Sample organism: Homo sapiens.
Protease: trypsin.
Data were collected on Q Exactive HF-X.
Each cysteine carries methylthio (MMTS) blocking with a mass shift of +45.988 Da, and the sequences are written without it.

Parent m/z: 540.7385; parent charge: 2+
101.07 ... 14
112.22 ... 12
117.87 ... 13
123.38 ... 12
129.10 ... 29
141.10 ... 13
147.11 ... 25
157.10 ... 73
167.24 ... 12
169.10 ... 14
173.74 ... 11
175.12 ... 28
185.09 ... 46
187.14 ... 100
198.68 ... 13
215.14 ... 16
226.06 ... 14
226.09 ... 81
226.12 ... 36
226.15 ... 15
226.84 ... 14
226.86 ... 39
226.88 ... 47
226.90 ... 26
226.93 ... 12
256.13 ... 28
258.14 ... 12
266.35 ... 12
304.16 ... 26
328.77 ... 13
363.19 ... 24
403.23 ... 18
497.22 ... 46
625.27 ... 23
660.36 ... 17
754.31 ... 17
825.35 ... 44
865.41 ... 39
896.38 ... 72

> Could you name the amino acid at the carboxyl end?
Residue: lysine (K).

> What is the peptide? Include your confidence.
{"SPAAECLSEK": 0.99}

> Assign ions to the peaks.
147.11 -> y1; 363.19 -> y3; 625.27 -> y5; 754.31 -> y6; 825.35 -> y7; 896.38 -> y8; 497.22 -> y9++; 185.09 -> b2; 256.13 -> b3; 129.10 -> y1-H2O; 258.14 -> y2-H2O; 157.10 -> a2